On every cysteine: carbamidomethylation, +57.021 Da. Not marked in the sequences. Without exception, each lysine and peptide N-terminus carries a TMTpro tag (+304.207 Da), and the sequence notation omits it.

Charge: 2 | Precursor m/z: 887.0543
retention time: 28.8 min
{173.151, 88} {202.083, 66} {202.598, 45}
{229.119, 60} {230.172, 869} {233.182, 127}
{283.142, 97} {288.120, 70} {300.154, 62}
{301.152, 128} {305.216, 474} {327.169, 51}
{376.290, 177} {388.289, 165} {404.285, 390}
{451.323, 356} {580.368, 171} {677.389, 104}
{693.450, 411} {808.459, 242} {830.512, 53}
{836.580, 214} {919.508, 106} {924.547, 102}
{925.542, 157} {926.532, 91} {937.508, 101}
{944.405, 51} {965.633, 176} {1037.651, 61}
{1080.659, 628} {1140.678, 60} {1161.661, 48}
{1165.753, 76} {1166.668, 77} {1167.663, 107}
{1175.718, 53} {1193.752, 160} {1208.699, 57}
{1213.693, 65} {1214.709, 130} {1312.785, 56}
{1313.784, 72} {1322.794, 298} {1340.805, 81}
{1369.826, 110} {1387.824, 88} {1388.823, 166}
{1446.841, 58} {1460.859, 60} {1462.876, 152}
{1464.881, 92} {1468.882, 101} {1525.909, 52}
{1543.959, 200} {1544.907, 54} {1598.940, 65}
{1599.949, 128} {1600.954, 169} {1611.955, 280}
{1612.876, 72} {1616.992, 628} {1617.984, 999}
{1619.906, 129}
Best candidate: VKEDLEK [very high, 99%]
Mods: only the fixed ones
Formula: C61[13C]21H140N12[15N]6O23
Calculated mass: 1772.0865 Da
Precursor error: +4.2 ppm
Explained intensity: 36%
Residues the ladder does not order: none
Fragment matches:
m/z 305.216: cleaved tag
m/z 376.290: a1
m/z 404.285: b1
m/z 451.323: y1
m/z 580.368: y2
m/z 693.450: y3
m/z 836.580: b2
m/z 919.508: y5-H2O
m/z 937.508: y5
m/z 965.633: b3
m/z 1080.659: b4
m/z 1165.753: a5
m/z 1175.718: b5-H2O
m/z 1193.752: b5
m/z 1322.794: b6
m/z 1369.826: y6

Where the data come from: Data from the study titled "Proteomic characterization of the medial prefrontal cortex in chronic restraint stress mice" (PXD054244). Biological source: Mus musculus. Recorded for this sample: material: medial prefrontal cortex. Enzyme used for proteolysis: trypsin. Spectra were acquired on Orbitrap Fusion Lumos.